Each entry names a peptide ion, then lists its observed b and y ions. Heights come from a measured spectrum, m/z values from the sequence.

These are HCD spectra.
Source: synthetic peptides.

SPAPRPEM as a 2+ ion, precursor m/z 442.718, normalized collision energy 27
(150.058, 4) = y1, (185.092, 31) = b2, (256.129, 18) = b3, (315.157, 7) = y5²⁺, (350.676, 4) = y6²⁺
(353.182, 1) = b4, (368.193, 2) = b7²⁺, (376.154, 3) = y3, (399.202, 41) = y7²⁺, (509.283, 2) = b5
(532.255, 3) = y4, (629.308, 100) = y5, (700.345, 53) = y6, (735.378, 4) = b7, (797.397, 5) = y7

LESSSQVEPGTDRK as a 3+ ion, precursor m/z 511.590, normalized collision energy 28
(147.113, 1) = y1, (152.111, 1) = y2²⁺, (243.134, 28) = b2, (303.214, 4) = y2, (330.166, 2) = b3
(337.185, 23) = y6²⁺, (401.706, 2) = y7²⁺, (417.198, 1) = b4, (418.241, 1) = y3, (451.241, 2) = y8²⁺
(504.230, 1) = b5, (515.270, 3) = y9²⁺, (519.289, 1) = y4, (558.786, 8) = y10²⁺, (576.310, 3) = y5
(602.302, 10) = y11²⁺, (632.289, 8) = b6, (645.818, 100) = y12²⁺, (673.363, 47) = y6, (710.339, 27) = y13²⁺
(731.357, 5) = b7, (802.405, 10) = y7, (860.400, 1) = b8, (901.474, 4) = y8, (1116.564, 1) = y10

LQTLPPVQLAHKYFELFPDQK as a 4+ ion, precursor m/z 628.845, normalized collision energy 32
(147.113, 9) = y1, (242.150, 47) = b2, (244.129, 4) = y4²⁺, (275.171, 31) = y2, (317.663, 2) = y5²⁺
(343.198, 22) = b3, (390.198, 5) = y3, (456.282, 8) = b4, (487.251, 73) = y4, (553.334, 7) = b5
(634.320, 25) = y5, (650.387, 3) = b6, (654.016, 6) = y16³⁺, (657.840, 7) = y10²⁺, (686.367, 100) = y17³⁺
(726.370, 8) = y11²⁺, (747.404, 15) = y6, (761.888, 5) = y12²⁺, (818.430, 11) = y13²⁺, (876.446, 10) = y7
(882.459, 5) = y14²⁺, (931.994, 4) = y15²⁺, (980.520, 26) = y16²⁺, (1023.515, 14) = y8, (1029.046, 39) = y17²⁺
(1186.578, 14) = y9, (1314.673, 5) = y10, (1451.732, 4) = y11

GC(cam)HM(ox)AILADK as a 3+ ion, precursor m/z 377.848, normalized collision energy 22
(147.113, 10) = y1, (218.059, 1) = b2, (223.634, 10) = y4²⁺, (251.580, 1) = b4²⁺, (262.140, 17) = y2
(280.176, 2) = y5²⁺, (287.099, 13) = b5²⁺, (333.177, 37) = y3, (343.641, 12) = b6²⁺, (355.118, 2) = b3
(389.212, 1) = y7²⁺, (400.183, 2) = b7²⁺, (446.261, 100) = y4, (457.742, 8) = y8²⁺, (502.154, 4) = b4
(537.757, 3) = y9²⁺, (559.345, 9) = y5, (573.191, 35) = b5, (630.382, 2) = y6, (686.275, 13) = b6

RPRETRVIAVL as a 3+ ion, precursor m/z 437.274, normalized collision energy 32
(132.102, 64) = y1, (205.635, 5) = b3²⁺, (231.170, 8) = y2, (254.161, 4) = b2, (270.156, 4) = b4²⁺
(398.730, 4) = b6²⁺, (410.262, 2) = b3, (448.265, 4) = b7²⁺, (504.807, 17) = b8²⁺, (528.830, 3) = y9²⁺
(540.325, 100) = b9²⁺, (577.356, 11) = y10²⁺, (589.859, 43) = b10²⁺, (771.509, 5) = y7, (900.551, 3) = y8

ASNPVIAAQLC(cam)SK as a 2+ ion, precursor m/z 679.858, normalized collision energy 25
(147.113, 4) = y1, (159.076, 4) = b2, (234.145, 8) = y2, (273.119, 19) = b3, (370.172, 13) = b4
(394.175, 15) = y3, (445.742, 2) = y8²⁺, (469.241, 23) = b5, (507.260, 13) = y4, (543.802, 100) = y10²⁺
(582.325, 16) = b6, (600.824, 31) = y11²⁺, (635.318, 14) = y5, (644.340, 1) = y12²⁺, (653.362, 7) = b7
(706.355, 42) = y6, (724.399, 4) = b8, (777.392, 85) = y7, (852.457, 2) = b9, (890.476, 62) = y8
(965.541, 2) = b10, (989.545, 13) = y9, (1086.598, 60) = y10, (1125.572, 1) = b11, (1200.641, 2) = y11
(1212.604, 1) = b12

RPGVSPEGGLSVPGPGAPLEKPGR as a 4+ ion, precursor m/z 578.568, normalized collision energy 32
(175.119, 1) = y1, (229.148, 1) = y4²⁺, (232.140, 1) = y2, (254.161, 1) = b2, (297.672, 1) = b6²⁺
(329.193, 7) = y3, (341.198, 5) = y10³⁺, (350.211, 1) = y6²⁺, (360.205, 1) = y11³⁺, (362.193, 1) = b7²⁺
(390.704, 2) = b8²⁺, (392.556, 24) = y12³⁺, (398.737, 8) = y7²⁺, (410.251, 3) = b4, (419.214, 7) = b9²⁺
(425.579, 1) = y13³⁺, (434.256, 2) = y8²⁺, (457.288, 5) = y4, (462.767, 2) = y9²⁺, (475.756, 6) = b10²⁺
(497.283, 5) = b5, (511.291, 36) = y16³⁺, (511.293, 36) = y10²⁺, (519.272, 8) = b11²⁺, (539.804, 21) = y11²⁺
(568.807, 3) = b12²⁺, (586.331, 3) = y5, (588.330, 100) = y12²⁺, (594.336, 1) = b6, (605.664, 1) = y19³⁺
(637.864, 3) = y13²⁺, (645.844, 1) = b14²⁺, (681.380, 2) = y14²⁺, (699.415, 1) = y6, (722.881, 1) = b16²⁺
(723.378, 5) = b7, (758.399, 1) = b17²⁺, (780.400, 3) = b8, (794.944, 1) = y17²⁺, (796.468, 28) = y7
(837.421, 14) = b9, (867.505, 2) = y8, (924.526, 3) = y9, (950.505, 3) = b10, (951.508, 2) = y20²⁺
(1037.537, 6) = b11, (1078.600, 2) = y11, (1136.606, 5) = b12, (1175.653, 1) = y12

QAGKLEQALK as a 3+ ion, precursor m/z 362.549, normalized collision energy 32
(147.113, 100) = y1, (200.103, 7) = b2, (257.124, 5) = b3, (260.197, 37) = y2, (331.234, 31) = y3
(415.261, 7) = y7²⁺, (443.771, 9) = y8²⁺, (459.293, 9) = y4, (588.335, 17) = y5, (627.346, 13) = b6
(701.419, 17) = y6

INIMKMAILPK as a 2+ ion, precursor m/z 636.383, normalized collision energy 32
(147.113, 20) = y1, (228.134, 70) = b2, (244.166, 100) = y2, (341.218, 23) = b3, (357.250, 16) = y3
(466.277, 5) = y8²⁺, (470.334, 2) = y4, (472.259, 6) = b4, (522.819, 14) = y9²⁺, (541.371, 3) = y5
(579.841, 24) = y10²⁺, (672.411, 16) = y6, (731.394, 5) = b6, (800.506, 22) = y7, (802.431, 15) = b7
(915.515, 25) = b8, (931.547, 29) = y8, (1028.599, 16) = b9, (1044.631, 11) = y9

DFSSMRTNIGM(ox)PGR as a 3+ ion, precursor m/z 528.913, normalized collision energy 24
(165.100, 1) = y3²⁺, (175.119, 1) = y1, (238.618, 1) = y4²⁺, (263.103, 12) = b2, (267.129, 1) = y5²⁺
(323.671, 1) = y6²⁺, (329.193, 5) = y3, (350.135, 3) = b3, (470.203, 1) = b8²⁺, (476.229, 1) = y4
(509.267, 3) = y9²⁺, (526.745, 1) = b9²⁺, (533.250, 10) = y5, (574.787, 6) = y10²⁺, (618.303, 21) = y11²⁺
(646.334, 1) = y6, (661.819, 100) = y12²⁺, (677.300, 1) = b12²⁺, (735.353, 1) = y13²⁺, (939.399, 3) = b8
(1052.483, 1) = b9

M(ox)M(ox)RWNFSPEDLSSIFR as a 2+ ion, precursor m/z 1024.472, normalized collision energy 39
(175.119, 64) = y1, (322.187, 14) = y2, (522.303, 11) = y4, (722.420, 100) = y6, (837.446, 14) = y7
(877.436, 16) = y14²⁺, (1063.542, 41) = y9, (1150.574, 12) = y10, (1297.642, 12) = y11, (1597.765, 12) = y13

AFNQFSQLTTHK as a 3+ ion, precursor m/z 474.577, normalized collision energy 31
(147.113, 29) = y1, (219.113, 58) = b2, (243.637, 3) = y4²⁺, (284.172, 47) = y2, (300.179, 3) = y5²⁺
(333.156, 9) = b3, (385.219, 36) = y3, (407.725, 19) = y7²⁺, (461.214, 11) = b4, (481.259, 17) = y8²⁺
(486.267, 100) = y4, (545.288, 7) = y9²⁺, (599.351, 76) = y5, (602.309, 58) = y10²⁺, (608.283, 14) = b5
(675.844, 9) = y11²⁺, (695.315, 3) = b6, (727.410, 26) = y6, (814.442, 100) = y7, (961.510, 96) = y8
(1089.569, 5) = y9

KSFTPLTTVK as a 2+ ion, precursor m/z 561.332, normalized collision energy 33
(147.113, 100) = y1, (216.134, 10) = b2, (246.181, 19) = y2, (347.229, 50) = y3, (448.277, 25) = y4
(658.413, 54) = y6, (759.461, 32) = y7, (876.483, 16) = b8, (906.529, 31) = y8, (975.551, 21) = b9
(993.562, 73) = y9

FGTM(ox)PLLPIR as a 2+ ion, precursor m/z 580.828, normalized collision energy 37
(175.119, 13) = y1, (205.097, 10) = b2, (288.203, 1) = y2, (306.145, 15) = b3, (354.742, 5) = y6²⁺
(385.256, 26) = y3, (428.260, 3) = y7²⁺, (453.180, 2) = b4, (498.340, 13) = y4, (550.233, 1) = b5
(611.424, 8) = y5, (663.317, 1) = b6, (708.477, 100) = y6, (855.512, 3) = y7, (956.560, 1) = y8
(1013.581, 1) = y9